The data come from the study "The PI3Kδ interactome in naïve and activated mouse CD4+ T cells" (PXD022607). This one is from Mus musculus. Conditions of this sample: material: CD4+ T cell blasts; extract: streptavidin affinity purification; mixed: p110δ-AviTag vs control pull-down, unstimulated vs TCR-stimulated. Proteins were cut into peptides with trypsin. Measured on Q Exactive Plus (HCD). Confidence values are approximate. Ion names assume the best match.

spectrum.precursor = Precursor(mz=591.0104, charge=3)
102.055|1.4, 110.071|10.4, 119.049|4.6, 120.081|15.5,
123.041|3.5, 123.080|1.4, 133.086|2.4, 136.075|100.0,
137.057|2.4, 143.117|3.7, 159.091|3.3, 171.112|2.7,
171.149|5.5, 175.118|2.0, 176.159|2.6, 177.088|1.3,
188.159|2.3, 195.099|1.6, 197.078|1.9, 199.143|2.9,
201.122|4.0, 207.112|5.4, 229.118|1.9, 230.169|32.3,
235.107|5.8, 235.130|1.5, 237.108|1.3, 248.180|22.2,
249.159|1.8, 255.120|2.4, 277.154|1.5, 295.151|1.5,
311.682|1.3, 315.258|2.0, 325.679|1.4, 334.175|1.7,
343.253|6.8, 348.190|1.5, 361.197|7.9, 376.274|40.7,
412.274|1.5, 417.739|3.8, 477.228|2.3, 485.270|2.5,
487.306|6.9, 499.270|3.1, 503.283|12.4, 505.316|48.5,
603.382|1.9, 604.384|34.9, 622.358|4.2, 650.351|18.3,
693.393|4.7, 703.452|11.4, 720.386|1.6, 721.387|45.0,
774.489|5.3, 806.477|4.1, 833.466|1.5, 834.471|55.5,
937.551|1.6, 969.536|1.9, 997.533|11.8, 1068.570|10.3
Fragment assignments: 136.075 [imm. Y], 834.471 [b5], 505.316 [y2], 721.387 [b4], 376.274 [y1], 604.384 [y3], 230.169 [intact tag], 650.351 [b3], 120.081 [imm. F], 503.283 [b2], 997.533 [b6], 703.452 [y4], 1068.570 [b7], 487.306 [y2-H2O], 343.253 [b1], 235.107 [internal-YA], 171.149 [internal-VV-CO], 207.112 [internal-YA-CO], 774.489 [y5], 693.393 [a4], 622.358 [a3], 806.477 [a5], 201.122 [internal-VE-CO], 143.117 [internal-AV-CO], 199.143 [internal-VV], 171.112 [internal-AV], 485.270 [b2-H2O], 315.258 [a1], 969.536 [a6], 229.118 [internal-VE], 249.159 [internal-LY-CO], 334.175 [internal-YAV], 937.551 [y6], 348.190 [internal-ALY], 277.154 [internal-LY], 102.055 [imm. E]
Best match: [+229.1629]-LC[+57.0215]FALYAVVEK[+229.1629] 99%
Modified residues: a TMT 6/10/11-plex tag on the N-terminus, carbamidomethylation on C2 and a TMT 6/10/11-plex tag on K11 | Molecular formula: C78[13C]8H137N15[15N]2O20S | Calculated monoisotopic mass: 1770.0156 Da | Precursor mass error: -3.5 ppm | Bond coverage: 10 of 10 | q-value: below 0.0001